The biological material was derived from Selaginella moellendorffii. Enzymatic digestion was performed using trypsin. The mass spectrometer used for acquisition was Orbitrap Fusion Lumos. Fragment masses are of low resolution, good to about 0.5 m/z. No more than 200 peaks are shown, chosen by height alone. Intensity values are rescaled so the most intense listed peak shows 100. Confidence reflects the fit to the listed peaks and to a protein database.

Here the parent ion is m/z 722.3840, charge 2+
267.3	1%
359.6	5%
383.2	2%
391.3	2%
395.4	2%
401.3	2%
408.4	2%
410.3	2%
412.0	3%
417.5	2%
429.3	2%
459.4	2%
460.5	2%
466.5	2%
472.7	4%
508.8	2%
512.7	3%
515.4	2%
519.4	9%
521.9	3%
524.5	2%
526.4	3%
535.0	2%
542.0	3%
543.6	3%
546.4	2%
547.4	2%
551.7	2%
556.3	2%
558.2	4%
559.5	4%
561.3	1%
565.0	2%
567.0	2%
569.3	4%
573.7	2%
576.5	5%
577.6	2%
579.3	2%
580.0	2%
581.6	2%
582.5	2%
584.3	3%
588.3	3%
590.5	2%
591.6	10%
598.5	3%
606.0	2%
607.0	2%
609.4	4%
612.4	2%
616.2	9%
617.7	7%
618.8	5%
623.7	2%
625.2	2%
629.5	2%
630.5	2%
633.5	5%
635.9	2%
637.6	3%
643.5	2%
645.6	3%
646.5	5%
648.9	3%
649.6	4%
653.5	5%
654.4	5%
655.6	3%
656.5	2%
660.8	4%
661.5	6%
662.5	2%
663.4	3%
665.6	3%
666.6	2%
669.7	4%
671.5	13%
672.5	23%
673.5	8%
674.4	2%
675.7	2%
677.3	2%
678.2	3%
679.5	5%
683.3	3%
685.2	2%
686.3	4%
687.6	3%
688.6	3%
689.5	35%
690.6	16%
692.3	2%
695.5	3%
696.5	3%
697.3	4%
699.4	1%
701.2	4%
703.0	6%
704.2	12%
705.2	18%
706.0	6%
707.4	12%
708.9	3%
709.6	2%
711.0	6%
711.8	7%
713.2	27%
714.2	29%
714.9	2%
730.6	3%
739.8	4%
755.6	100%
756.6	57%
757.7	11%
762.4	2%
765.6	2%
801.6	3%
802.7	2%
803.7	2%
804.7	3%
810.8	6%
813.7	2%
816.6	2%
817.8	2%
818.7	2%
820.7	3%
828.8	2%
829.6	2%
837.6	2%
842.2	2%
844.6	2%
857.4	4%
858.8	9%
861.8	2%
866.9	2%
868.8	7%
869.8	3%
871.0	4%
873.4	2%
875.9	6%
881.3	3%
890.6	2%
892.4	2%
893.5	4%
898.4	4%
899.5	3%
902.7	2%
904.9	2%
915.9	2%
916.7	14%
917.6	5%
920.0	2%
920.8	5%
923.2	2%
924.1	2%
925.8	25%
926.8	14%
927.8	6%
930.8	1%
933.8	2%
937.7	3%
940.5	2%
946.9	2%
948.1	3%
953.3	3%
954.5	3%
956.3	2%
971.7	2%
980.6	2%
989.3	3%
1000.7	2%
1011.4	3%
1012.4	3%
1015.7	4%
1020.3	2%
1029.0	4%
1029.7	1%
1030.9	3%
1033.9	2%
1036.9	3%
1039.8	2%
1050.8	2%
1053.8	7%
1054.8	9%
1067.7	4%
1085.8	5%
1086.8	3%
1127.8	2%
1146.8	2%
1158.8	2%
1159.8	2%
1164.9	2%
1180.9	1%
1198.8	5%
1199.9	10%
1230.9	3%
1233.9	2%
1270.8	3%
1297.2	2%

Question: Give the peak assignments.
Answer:
755.6	y7
868.8	y8
925.8	y9
1053.8	y10
591.6	y11(2+)
391.3	b3
519.4	b4
576.5	b5
689.5	b6
1085.8	b10
1198.8	b11
671.5	b6-H2O
672.5	b6-NH3
1067.7	b10-H2O
577.6	b5 13C
673.5	b6-NH3 13C
690.6	b6 13C
756.6	y7 13C
869.8	y8 13C
926.8	y9 13C
1086.8	b10 13C

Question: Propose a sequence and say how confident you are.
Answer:
1. FDQQGLPADLIAR 99%

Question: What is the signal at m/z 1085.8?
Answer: mz=1085.8; ion=b10; description=the first 10 residues (FDQQGLPADL), charge 1+

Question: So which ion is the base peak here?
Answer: m/z 755.6 is y7: the last 7 residues (PADLIAR), charge 1+.